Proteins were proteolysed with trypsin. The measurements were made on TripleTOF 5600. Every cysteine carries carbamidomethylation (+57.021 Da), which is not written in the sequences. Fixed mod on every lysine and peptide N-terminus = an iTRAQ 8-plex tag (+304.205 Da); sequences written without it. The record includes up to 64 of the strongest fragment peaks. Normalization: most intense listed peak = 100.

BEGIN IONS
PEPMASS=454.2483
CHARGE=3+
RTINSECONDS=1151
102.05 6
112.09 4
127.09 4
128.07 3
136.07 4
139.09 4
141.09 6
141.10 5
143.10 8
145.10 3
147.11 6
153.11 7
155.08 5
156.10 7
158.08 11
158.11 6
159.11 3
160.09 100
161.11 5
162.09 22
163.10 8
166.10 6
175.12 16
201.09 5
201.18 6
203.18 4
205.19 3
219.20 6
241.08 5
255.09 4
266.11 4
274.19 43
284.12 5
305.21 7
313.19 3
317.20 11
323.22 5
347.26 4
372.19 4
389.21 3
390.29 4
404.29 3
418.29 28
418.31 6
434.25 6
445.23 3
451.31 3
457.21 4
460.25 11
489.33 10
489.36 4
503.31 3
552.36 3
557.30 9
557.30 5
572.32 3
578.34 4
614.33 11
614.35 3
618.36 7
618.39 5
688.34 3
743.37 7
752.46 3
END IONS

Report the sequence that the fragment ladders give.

The precursor at m/z 454.2483 with charge 3+ has a neutral mass of 1359.723 Da.

y ladder, read from the C-terminal end, beginning with water plus a proton (19.018):
y1 175.12: +156.10 = R
y2 274.19: +99.07 = V
y3 389.21: +115.02 = D
y4 460.25: +71.04 = A
y5 557.30: +97.05 = P
y6 614.33: +57.03 = G
y7 743.37: +129.04 = E
The whole peptide (MH+) lies 617.36 above the last y ion, matching residues left unassigned

b series (read from the N-terminus; start 1.007, a proton):
b1 418.29: +417.28 = L/I with the terminal +304.21
b2 489.33: +71.04 = A
b3 618.36: +129.03 = E

Assigned peptide LAEEGPADVR, theoretical mass 1359.730 Da. Telling L from I takes more than these masses.

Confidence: 99%
Peak annotations:
y2	274.19
b1	418.29
y1	175.12
y4	460.25
y6	614.33
b2	489.33
tag ion	305.21
b3	618.36
y7	743.37
immonium E	102.05
EGP internal	284.12
y5	557.30
EGP-H2O internal	266.11
y7++	372.19
immonium R-NH3	112.09
y3	389.21